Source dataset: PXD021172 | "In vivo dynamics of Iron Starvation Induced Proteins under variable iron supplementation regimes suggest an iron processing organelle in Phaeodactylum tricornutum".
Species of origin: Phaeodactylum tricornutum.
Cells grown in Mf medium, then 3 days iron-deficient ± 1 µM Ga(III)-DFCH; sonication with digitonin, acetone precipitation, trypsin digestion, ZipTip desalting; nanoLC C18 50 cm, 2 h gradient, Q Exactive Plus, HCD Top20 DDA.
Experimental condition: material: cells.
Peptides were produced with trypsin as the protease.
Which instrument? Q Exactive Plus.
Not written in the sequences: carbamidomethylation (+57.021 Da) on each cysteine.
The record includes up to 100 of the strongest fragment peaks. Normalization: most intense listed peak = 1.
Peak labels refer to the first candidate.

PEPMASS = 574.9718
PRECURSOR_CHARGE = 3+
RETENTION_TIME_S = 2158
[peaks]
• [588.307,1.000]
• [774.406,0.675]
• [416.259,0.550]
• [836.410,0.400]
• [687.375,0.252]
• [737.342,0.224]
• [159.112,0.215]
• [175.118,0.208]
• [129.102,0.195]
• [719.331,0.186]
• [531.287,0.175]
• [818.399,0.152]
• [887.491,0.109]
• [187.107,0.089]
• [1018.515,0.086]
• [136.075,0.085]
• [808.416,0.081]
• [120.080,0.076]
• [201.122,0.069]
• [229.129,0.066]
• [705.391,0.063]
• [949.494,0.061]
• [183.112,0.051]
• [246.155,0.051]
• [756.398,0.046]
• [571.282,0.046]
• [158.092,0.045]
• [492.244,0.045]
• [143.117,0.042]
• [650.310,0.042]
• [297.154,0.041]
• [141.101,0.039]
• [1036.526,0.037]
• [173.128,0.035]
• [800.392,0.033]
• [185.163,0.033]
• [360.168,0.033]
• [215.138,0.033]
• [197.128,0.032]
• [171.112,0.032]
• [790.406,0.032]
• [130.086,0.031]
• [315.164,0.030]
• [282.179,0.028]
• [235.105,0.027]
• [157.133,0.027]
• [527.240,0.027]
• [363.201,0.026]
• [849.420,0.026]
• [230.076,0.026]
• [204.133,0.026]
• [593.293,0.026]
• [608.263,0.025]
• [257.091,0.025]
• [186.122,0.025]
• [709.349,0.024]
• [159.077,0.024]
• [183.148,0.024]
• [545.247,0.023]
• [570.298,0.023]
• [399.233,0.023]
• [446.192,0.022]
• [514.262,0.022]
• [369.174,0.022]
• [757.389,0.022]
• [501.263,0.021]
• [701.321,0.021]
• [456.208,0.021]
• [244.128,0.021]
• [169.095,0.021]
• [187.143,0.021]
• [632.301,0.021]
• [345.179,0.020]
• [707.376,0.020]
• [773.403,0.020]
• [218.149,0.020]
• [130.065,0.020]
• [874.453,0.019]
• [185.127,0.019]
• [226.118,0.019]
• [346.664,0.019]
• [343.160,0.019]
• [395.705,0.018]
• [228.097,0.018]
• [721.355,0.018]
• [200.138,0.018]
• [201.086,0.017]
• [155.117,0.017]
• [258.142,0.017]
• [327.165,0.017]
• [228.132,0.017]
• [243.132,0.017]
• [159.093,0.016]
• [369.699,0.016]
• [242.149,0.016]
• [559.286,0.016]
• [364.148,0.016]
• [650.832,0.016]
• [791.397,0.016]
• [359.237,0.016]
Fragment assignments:
588.31  y6
774.41  y8
416.26  y4
836.41  b8
687.38  y7
737.34  b7
159.11  SV-28 internal
175.12  y1
719.33  b7-18
531.29  y5
818.40  b8-18
887.49  y9
187.11  SV internal
1018.52  b10-18
136.08  Imm-Y
808.42  a8
201.12  IS internal
229.13  y2-17
949.49  b9
183.11  IS-18 internal
246.16  y2
756.40  y8-18
571.28  y6-17
158.09  y1-17
492.24  b4
143.12  GI-28 internal
650.31  b6
1036.53  b10
173.13  IS-28 internal
360.17  b7-18^2+
171.11  GI internal
235.11  YA internal
157.13  IA-28 internal
363.20  b3
230.08  GDG internal
593.29  b5
709.35  a7
159.08  TG internal
570.30  y6-18
399.23  y4-17
514.26  y5-17
369.17  b7^2+
244.13  GSV internal
169.10  SV-18 internal
632.30  b6-18
185.13  IA internal
226.12  GSV-18 internal
343.16  GDGI internal
201.09  AE internal
242.15  GIA internal
364.15  YAE internal
359.24  y3
Best hit: KYAETGSVISVGDGIAR 98%
Modified residues: none; Precursor mass error: -0.7 ppm; Intensity explained: 81%; Neutral mass: 1721.894 Da; Residues whose order the peaks leave open: K1-A3